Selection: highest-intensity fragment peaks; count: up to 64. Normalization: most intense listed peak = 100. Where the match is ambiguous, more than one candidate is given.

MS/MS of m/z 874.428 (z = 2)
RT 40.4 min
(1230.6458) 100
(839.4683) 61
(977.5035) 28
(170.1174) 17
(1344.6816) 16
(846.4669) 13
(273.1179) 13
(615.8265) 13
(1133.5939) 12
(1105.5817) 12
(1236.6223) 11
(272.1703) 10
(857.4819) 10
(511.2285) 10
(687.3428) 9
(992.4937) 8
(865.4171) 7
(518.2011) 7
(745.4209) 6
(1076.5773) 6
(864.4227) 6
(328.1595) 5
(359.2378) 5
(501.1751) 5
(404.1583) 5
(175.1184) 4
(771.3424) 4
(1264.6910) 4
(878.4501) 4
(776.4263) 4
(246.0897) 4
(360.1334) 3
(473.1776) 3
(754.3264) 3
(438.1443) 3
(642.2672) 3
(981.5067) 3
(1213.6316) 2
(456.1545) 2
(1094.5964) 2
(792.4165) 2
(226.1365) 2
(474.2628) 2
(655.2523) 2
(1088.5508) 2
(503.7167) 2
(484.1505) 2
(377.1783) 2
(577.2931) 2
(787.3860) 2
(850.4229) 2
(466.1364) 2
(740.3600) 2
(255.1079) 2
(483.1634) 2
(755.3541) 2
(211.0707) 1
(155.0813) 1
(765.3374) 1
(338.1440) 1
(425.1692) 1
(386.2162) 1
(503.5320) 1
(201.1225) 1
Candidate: ASNMNPGVMTGTLDAIR
How sure: 0.99
Chemical formula: C71H122N22O25S2 | Explained intensity: 54% | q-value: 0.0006 | Observed mass: 1746.841 Da | Order not shown by the fragments: A1-N3, G11-L13, A15-I16
Assignments: 155.0813 (PG internal); 175.1184 (y1); 246.0897 (NM internal); 255.1079 (b3-18); 273.1179 (b3); 359.2378 (y3); 360.1334 (NMN internal); 404.1583 (b4); 474.2628 (y4); 501.1751 (b5-17); 518.2011 (b5); 615.8265 (y12(2+)); 655.2523 (b7-17); 745.4209 (y7); 771.3424 (b8); 846.4669 (y8); 865.4171 (prec-18(2+)); 977.5035 (y9); 1076.5773 (y10); 1133.5939 (y11); 1230.6458 (y12); 1344.6816 (y13)

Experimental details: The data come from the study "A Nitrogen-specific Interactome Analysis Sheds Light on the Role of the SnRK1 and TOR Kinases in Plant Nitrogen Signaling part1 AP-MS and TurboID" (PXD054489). Organism(s): Arabidopsis thaliana. The study maps nitrogen-dependent interactomes of the SnRK1 and TOR kinase complexes in Arabidopsis PSB-D cell suspension cultures. Bait fusions were analysed by GSrhino affinity purification or TurboID proximity labeling, in triplicate, under 48 h nitrogen starvation or after 1 mM KNO3 repletion (15 min or 1 h), with wild-type or GFP-TurboID negative controls. Proteolysis was carried out with trypsin. The instrument in this experiment was Q Exactive.